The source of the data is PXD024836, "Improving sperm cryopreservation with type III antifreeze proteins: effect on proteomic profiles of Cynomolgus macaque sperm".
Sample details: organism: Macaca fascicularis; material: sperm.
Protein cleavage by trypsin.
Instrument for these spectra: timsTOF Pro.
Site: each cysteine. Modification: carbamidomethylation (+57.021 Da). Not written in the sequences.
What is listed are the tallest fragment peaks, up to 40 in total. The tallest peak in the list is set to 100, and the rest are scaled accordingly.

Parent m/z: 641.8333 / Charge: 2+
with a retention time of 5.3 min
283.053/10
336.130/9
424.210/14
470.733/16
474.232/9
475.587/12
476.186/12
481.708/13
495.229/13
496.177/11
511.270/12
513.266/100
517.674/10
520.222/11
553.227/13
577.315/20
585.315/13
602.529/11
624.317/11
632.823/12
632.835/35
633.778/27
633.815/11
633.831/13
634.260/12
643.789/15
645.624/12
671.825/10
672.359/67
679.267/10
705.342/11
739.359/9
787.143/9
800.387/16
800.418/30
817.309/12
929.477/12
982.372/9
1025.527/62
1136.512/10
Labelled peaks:
513.266,y9²⁺
577.315,y10²⁺
632.835,precursor-H2O²⁺
672.359,y6
800.418,y7
1025.527,y9
Match: EKPQQSPAIER
Posterior probability: 90%
PTMs: none
Formula: C54H91N17O19
Error: -12.2 ppm
Share of listed intensity explained: 43%
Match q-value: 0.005
Neutral mass: 1281.652 Da
Order not shown by the fragments: P3-Q4, S6-R11